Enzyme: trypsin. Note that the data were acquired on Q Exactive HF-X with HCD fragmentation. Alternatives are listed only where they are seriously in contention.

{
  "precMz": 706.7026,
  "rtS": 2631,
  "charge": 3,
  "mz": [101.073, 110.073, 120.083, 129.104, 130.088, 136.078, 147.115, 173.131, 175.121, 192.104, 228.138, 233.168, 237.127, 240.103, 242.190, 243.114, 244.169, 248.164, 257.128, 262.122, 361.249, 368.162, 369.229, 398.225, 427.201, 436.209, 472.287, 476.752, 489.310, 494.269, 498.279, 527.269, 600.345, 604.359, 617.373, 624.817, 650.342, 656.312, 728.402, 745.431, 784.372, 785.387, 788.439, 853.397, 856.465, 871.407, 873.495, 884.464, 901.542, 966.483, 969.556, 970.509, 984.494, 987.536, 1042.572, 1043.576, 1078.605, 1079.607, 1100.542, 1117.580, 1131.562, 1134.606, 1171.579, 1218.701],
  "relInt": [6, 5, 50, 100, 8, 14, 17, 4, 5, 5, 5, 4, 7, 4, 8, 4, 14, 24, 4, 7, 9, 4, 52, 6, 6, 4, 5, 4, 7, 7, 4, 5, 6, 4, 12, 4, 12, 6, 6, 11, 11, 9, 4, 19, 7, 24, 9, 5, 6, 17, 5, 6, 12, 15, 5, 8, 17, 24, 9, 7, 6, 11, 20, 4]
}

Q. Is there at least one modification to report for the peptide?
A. No, none to report.

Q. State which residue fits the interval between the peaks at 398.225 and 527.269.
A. Difference 129.044, in line with glutamate (E) (residue mass 129.043).

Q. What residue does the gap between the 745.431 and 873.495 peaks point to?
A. The match is glutamine (Q): gap 128.064, residue mass 128.059.

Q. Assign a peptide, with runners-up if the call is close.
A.
1) LFHEEQSIFNQQQQITK, probability 99%

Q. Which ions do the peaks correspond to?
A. imm. Q = 101.073, imm. H = 110.073, imm. F = 120.083, y1-H2O = 129.104, y1-NH3 = 130.088, y1 = 147.115, a2 = 233.168, int NQ = 243.114, y2 = 248.164, int QQ = 257.128, int FN = 262.122, y3 = 361.249, b3 = 398.225, b7-H2O^2 = 427.201, b7^2 = 436.209, y4-NH3 = 472.287, y4 = 489.310, y8^2 = 494.269, b4 = 527.269, y5-NH3 = 600.345, y5 = 617.373, b5 = 656.312, y6-NH3 = 728.402, y6 = 745.431, b6 = 784.372, b7-H2O = 853.397, y7-NH3 = 856.465, b7 = 871.407, y7 = 873.495, b8-H2O = 966.483, y8-NH3 = 970.509, b8 = 984.494, y8 = 987.536, y9-NH3 = 1117.580, b9 = 1131.562, y9 = 1134.606

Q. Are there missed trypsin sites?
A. Count: 0.

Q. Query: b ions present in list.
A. b3, b4, b5, b6, b7, b8 and b9.